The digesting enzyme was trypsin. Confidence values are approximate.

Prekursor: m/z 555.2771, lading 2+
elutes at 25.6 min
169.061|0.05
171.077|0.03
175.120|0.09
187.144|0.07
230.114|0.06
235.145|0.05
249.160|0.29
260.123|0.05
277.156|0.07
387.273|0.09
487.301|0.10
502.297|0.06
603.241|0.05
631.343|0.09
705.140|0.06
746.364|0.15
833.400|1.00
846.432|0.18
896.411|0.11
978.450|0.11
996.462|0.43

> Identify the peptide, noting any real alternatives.
- IYSDEDVIR - 0.99

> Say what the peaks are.
175.120 (y1+) | 387.273 (y3+) | 502.297 (y4+) | 631.343 (y5+) | 746.364 (y6+) | 833.400 (y7+) | 996.462 (y8+) | 277.156 (b2+) | 978.450 (y8-H2O+) | 249.160 (a2+)

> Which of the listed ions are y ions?
y1, y3, y4, y5, y6, y7 and y8.

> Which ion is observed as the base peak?
You are looking at y7+ at m/z 833.400, which corresponds to the last 7 residues (SDEDVIR), charge 1+.

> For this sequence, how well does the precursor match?
Calc. m/z 555.2773, error -0.4 ppm.